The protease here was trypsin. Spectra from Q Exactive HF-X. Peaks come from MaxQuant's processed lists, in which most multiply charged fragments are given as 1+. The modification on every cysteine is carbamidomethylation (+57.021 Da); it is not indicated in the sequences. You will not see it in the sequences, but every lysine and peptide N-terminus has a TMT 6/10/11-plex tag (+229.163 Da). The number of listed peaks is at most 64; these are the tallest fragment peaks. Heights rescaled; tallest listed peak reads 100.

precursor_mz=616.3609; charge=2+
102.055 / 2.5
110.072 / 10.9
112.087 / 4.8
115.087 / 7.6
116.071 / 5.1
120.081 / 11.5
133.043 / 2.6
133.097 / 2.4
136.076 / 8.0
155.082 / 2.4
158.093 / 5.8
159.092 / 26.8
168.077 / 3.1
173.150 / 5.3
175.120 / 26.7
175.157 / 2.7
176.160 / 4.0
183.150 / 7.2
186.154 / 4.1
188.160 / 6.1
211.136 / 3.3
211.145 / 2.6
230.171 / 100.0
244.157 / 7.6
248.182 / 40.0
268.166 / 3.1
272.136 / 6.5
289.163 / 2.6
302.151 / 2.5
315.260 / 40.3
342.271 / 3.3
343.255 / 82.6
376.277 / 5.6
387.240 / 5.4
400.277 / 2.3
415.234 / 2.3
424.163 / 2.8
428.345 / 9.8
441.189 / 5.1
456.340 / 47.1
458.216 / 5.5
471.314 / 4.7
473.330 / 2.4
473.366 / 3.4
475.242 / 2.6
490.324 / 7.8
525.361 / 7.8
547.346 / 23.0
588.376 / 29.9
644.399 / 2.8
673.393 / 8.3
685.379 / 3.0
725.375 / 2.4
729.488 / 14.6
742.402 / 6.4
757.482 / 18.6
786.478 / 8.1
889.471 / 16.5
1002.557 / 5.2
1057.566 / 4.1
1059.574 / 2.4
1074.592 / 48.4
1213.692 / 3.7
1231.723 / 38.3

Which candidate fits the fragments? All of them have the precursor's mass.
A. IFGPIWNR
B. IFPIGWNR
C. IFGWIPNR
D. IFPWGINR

It is A, IFGPIWNR. The number of matched b and y ions is 11 for A, 8 for B, 8 for C and 6 for D.

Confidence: near certain, 99%
Explained peaks: y1 (175.12); y2 (289.16); y3 (475.24); y5 (685.38); y6 (742.40); y7 (889.47); b1 (343.26); b2 (490.32); b3 (547.35); b4 (644.40); b5 (757.48); y1-NH3 (158.09); y2-NH3 (272.14); y3-NH3 (458.22); y6-NH3 (725.38); a1 (315.26); a5 (729.49); precursor (1231.72); int(GPI) (268.17); int(FGP) (302.15); int(FGPI) (415.23); imm. R-NH3 (112.09); imm. F (120.08); imm. W (159.09); cleaved tag (230.17)